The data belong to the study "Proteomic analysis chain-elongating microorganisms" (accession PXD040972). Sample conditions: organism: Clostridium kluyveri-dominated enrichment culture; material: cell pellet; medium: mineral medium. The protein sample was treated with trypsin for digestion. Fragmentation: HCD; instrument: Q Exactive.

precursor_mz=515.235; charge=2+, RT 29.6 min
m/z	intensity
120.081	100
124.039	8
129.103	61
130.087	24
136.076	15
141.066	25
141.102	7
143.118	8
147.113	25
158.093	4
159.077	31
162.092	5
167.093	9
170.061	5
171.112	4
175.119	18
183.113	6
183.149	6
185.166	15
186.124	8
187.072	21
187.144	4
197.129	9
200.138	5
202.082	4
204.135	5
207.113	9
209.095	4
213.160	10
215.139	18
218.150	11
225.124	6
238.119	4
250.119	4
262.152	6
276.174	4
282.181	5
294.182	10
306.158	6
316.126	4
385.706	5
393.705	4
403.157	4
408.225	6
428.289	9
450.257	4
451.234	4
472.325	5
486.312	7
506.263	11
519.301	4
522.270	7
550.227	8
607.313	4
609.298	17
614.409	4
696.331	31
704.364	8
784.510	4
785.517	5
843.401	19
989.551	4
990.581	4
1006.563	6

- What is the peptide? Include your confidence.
  GEFSSNNFK, 0.99

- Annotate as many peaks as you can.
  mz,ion
120.081,immonium F
129.103,y1-H2O
130.087,y1-NH3
147.113,y1
159.077,a2
187.072,b2
202.082,internal-SN
276.174,y2-H2O
294.182,y2
316.126,b3-H2O
403.157,b4-H2O
408.225,y3
522.270,y4
609.298,y5
696.331,y6
843.401,y7

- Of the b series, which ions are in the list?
  b2.

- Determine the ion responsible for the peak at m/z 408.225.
  The peak at m/z 408.225 is assigned to y3, which represents the last 3 residues (NFK), charge 1+.